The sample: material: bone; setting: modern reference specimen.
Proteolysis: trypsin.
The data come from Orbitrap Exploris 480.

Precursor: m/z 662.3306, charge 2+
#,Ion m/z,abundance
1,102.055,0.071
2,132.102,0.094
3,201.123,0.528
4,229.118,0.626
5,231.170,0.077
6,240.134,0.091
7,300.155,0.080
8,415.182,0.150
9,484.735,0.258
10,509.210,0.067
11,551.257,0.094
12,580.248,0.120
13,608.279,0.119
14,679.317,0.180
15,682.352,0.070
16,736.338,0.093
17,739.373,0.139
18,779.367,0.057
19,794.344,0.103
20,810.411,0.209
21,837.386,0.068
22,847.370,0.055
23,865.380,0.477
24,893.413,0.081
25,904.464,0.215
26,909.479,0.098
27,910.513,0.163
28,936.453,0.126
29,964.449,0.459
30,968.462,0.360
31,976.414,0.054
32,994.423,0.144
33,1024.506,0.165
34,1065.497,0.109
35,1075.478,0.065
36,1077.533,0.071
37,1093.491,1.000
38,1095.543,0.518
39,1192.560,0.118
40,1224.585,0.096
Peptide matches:
- VEADVAGHGQEVL | secure
Mods: none | Formula: C56H90N16O21 | Matched intensity: 64% | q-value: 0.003 | Protein: Nitrite reductase MB (MB, A0A8C6E0P9) | Residues: 65-77 | Precursor neutral mass: 1322.647 Da
Fragment annotation: 102.06: immonium E | 132.10: y1 | 201.12: a2 | 229.12: b2 | 231.17: y2 | 300.16: b3 | 415.18: b4 | 682.35: y6 | 739.37: y7 | 779.37: b8 | 810.41: y8 | 909.48: y9 | 936.45: a10 | 964.45: b10 | 1024.51: y10 | 1065.50: a11 | 1075.48: b11-18 | 1077.53: y11-18 | 1093.49: b11 | 1095.54: y11 | 1192.56: b12 | 1224.59: y12